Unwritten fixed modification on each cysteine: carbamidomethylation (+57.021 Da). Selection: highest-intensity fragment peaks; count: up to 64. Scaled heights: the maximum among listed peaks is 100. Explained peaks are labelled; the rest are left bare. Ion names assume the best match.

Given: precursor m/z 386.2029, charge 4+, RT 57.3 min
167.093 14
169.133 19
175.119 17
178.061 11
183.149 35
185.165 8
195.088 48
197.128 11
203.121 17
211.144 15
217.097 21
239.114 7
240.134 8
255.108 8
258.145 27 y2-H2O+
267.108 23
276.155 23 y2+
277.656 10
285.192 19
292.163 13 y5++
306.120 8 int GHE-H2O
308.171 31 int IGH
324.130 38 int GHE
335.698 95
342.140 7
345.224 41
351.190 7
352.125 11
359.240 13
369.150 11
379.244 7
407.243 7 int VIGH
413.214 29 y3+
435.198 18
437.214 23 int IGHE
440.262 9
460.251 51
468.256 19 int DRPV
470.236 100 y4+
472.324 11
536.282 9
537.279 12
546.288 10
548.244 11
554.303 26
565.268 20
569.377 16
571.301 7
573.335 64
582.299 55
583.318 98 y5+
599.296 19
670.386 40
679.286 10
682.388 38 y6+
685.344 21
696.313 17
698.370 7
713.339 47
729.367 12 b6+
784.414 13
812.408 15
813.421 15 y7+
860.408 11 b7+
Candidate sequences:
1. FNDRPVMVIGHEK, 0.99
Modified residues: none; Molecular formula: C68H108N20O19S; Theoretical neutral mass: 1540.7820 Da; Precursor mass error: +0.3 ppm; Matched intensity: 33%; Bond coverage: 6 of 12; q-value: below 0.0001; Source protein: Acetyl-coenzyme A carboxylase carboxyl transferase subunit alpha (accA, Q5LME7); Organism: Ruegeria pomeroyi; Stretches of unproven order: F1-V6, E12-K13
Another precursor seems to contribute: VPLDGLR (2+), giving y1+ 175.119, b2+ 197.128, y3+ 345.224, y4+ 460.251, y5+ 573.335, y6+ 670.386

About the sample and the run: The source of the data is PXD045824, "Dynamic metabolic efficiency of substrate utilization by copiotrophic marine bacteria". Species in the dataset: Alteromonas macleodii and Ruegeria pomeroyi DSS-3. The sample: strain: DSS-3; material: cells; medium: glucose + acetate. Enzyme: trypsin. Acquisition was done on Orbitrap Fusion.